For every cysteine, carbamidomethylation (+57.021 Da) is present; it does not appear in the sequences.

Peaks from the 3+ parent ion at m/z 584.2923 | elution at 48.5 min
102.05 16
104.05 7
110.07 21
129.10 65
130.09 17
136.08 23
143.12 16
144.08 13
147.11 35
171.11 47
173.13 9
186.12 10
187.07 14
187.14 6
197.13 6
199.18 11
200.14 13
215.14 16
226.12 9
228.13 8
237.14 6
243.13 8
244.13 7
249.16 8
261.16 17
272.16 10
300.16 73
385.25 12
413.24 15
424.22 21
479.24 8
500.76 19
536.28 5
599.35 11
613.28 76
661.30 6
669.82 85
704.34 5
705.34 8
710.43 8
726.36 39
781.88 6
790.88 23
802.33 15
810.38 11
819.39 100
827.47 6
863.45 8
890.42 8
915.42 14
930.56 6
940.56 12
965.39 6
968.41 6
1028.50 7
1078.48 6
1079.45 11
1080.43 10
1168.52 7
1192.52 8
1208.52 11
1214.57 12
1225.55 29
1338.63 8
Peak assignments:
y1 +K 147.11
y2 +N 261.16
y3 +Y 424.22
y10 1168.52
y11 +G 1225.55
y11++ 613.28
y12 +I 1338.63
y12++ 669.82
y13++ +I 726.36
y14++ +E 790.88
y15++ +G 819.39
b2 +IG 171.11
b3 +E 300.16
b4 +I 413.24
y1-H2O 129.10
y1-NH3 130.09
y2-NH3 244.13
y11-NH3 1208.52
y12-NH3++ 661.30
y14-H2O++ 781.88
y15-H2O++ 810.38
a2 143.12
a3 272.16
a4 385.25
int GE 187.07
int EI-CO 215.14
int IGG 228.13
int EI 243.13
imm E 102.05
imm Y 136.08
Putative IDs: {"IGEIIGGSEREADYNK": "high"}
Molecular formula: C74H119N21O28
Cleavages seen: 9 of 15
Precursor neutral mass: 1749.855 Da

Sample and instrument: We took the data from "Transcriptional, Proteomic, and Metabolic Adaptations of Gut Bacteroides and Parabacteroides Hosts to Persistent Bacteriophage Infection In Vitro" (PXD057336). The peptides result from digestion with trypsin. Setup: Orbitrap Exploris 480, HCD.